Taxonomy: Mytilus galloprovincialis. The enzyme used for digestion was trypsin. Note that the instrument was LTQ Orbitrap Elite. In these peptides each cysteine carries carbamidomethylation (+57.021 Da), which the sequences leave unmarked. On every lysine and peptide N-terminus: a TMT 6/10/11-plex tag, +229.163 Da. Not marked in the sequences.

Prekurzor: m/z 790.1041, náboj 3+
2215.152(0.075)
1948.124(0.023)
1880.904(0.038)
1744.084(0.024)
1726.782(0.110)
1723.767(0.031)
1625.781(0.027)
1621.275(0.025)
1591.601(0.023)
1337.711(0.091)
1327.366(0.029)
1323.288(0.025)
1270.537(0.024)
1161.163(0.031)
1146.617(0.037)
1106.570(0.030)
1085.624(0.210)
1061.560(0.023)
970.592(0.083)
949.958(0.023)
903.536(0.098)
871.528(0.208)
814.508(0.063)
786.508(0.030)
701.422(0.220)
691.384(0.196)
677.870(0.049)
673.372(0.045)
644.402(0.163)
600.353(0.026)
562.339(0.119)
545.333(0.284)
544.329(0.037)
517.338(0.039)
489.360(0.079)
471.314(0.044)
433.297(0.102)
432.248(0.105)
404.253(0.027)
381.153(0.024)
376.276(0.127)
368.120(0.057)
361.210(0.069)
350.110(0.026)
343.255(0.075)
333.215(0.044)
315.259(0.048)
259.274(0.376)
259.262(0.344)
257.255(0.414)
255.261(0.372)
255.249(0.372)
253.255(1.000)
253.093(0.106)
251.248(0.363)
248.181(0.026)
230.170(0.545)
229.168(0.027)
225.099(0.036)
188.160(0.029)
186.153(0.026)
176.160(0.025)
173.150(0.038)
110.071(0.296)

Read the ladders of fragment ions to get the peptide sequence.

The precursor has m/z 790.1041 and charge 3+, which gives a neutral mass of 2367.290 Da.

y ladder from the C-terminus, baseline water + proton = 19.018:
y1 376.276: +357.258 = K(+229.16)
y2 433.297: +57.021 = G
y3 562.339: +129.042 = E
y4 691.384: +129.045 = E
y6 903.536: +212.152 = a gap that may be L/I + V (this step gives no order)
y8 1146.617: +243.081 = a gap that may be D + Q, or E + N, or G + W (this step gives no order)
Delta mass, final y ion to intact peptide (MH+): 1221.68 = residues not identified by this step

b series from the N-terminal end, starting value H+ (1.007):
b1 361.210: +360.203 = M with the terminal +229.16
b2 432.248: +71.038 = A
b3 545.333: +113.085 = L/I
b4 644.402: +99.069 = V
b5 701.422: +57.020 = G
b6 814.508: +113.086 = L/I
b7 871.528: +57.020 = G
b8 970.592: +99.064 = V
b9 1085.624: +115.032 = D
b11 1337.711: +252.087 = a gap that may be D + H (this step gives no order)

b 1085.624 plus y 1146.617 differs from the neutral mass plus two protons by 137.06 = H
b 1337.711 plus y 1146.617 differs from the neutral mass plus two protons by 115.02 = D
b 1337.711 plus y 903.536 differs from the neutral mass plus two protons by 128.06 = Q

Partial sequence: MALVGLGVDHDQ[212.152]EEGK. I and L are not distinguished.

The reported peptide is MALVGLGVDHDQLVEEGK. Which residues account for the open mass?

212.152: LV, 212.152 by calculation
Total: 2367.287 Da calculated, 2367.290 Da from the precursor.

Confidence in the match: secure
Interpreted peaks:
immonium H	110.071
whole tag	230.170
a1	333.215
b1	361.210
internal-DHD	368.120
y1	376.276
internal-HDQ	381.153
a2	404.253
b2	432.248
y2	433.297
a3	517.338
y3-H2O	544.329
b3	545.333
y3	562.339
b4	644.402
y4-H2O	673.372
y4	691.384
b5	701.422
a6	786.508
b6	814.508
b7	871.528
y6	903.536
b8	970.592
b9	1085.624
y8	1146.617
b11	1337.711